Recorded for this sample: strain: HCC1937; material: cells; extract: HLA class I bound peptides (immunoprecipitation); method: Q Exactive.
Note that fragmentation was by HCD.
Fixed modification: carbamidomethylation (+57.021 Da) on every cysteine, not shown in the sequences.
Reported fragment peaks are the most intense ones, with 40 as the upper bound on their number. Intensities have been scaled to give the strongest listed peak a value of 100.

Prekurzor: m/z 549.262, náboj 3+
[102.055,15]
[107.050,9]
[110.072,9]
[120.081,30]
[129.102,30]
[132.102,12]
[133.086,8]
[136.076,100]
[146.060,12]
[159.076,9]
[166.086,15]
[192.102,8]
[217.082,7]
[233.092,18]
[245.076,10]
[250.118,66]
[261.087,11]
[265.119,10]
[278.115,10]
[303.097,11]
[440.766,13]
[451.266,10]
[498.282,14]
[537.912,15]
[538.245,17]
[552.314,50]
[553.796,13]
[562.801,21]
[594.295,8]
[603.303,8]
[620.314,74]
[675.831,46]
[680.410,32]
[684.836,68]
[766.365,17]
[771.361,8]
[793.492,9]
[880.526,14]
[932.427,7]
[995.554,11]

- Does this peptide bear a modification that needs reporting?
  No, none to report.

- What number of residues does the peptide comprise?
  The peptide has 13 residues.

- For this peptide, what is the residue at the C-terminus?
  Y, that is, tyrosine.

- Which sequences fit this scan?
  NYEDEDSLKTLRY (confident)

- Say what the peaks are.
  Imm-E 102.06; Imm-Y 136.08; int ED-CO 217.08; int ED 245.08; a2 250.12; b2-NH3 261.09; b2 278.12; y7²⁺ 440.77; y3 451.27; y8²⁺ 498.28; y4 552.31; y9-H2O²⁺ 553.80; y9²⁺ 562.80; y10²⁺ 620.31; y11-H2O²⁺ 675.83; y5 680.41; y11²⁺ 684.84; y12²⁺ 766.37; y6 793.49; y7 880.53; y8 995.55

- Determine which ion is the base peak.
  m/z 136.076, ion Imm-Y, the immonium ion of tyrosine.